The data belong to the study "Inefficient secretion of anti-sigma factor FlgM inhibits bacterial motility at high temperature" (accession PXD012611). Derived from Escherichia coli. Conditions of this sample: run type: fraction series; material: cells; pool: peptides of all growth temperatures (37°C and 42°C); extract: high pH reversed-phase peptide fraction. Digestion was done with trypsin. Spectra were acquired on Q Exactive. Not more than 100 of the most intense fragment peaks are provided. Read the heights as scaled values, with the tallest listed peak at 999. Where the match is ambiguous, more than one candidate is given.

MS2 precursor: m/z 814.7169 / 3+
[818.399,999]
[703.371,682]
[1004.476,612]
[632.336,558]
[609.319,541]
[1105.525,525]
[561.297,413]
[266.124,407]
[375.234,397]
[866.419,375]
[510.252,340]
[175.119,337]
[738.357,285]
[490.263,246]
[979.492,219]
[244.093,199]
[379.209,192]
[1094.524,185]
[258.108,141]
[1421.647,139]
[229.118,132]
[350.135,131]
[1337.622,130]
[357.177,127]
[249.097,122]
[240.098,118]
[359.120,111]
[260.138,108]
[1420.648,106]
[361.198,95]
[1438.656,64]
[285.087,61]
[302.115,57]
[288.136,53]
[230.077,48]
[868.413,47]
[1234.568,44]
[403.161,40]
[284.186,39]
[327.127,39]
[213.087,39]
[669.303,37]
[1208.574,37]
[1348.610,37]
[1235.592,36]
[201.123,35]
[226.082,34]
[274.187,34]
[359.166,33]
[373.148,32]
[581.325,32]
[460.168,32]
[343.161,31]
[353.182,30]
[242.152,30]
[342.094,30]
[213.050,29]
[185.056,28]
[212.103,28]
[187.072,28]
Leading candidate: HQLMVEQLDNETWDAAADTVR, 99%
PTMs: none; Formula: C103H160N30O37S; Theoretical neutral mass: 2441.1281 Da; Precursor error: +0.3 ppm; Matched intensity: 94%; Cleavages seen: 19 of 20; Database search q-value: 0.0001; Protein: Co-chaperone protein HscB (hscB, P0A6M1); Residues: 129-149; Species: Escherichia coli
Annotated peaks: 175.12 (y1), 187.07 (internal DA), 201.12 (internal TV), 226.08 (internal NE-H2O), 229.12 (internal VE), 230.08 (internal DN), 240.10 (internal EQ-H2O), 244.09 (internal NE), 249.10 (b2-NH3), 258.11 (internal EQ), 260.14 (internal TW-CO), 266.12 (b2), 274.19 (y2), 288.14 (internal TW), 302.12 (internal WD), 343.16 (internal LDN), 357.18 (internal VEQ), 359.12 (internal DNE), 361.20 (b3-H2O), 373.15 (internal WDA), 375.23 (y3), 379.21 (b3), 403.16 (internal TWD), 460.17 (internal DNET), 490.26 (y4), 510.25 (b4), 561.30 (y5), 581.33 (a5), 609.32 (b5), 632.34 (y6), 669.30 (b11 2+), 703.37 (y7), 738.36 (b6), 818.40 (y8), 866.42 (b7), 979.49 (b8), 1004.48 (y9), 1094.52 (b9), 1105.53 (y10), 1208.57 (b10), 1234.57 (y11), 1337.62 (b11), 1348.61 (y12), 1420.65 (b12-H2O), 1421.65 (b12-NH3), 1438.66 (b12)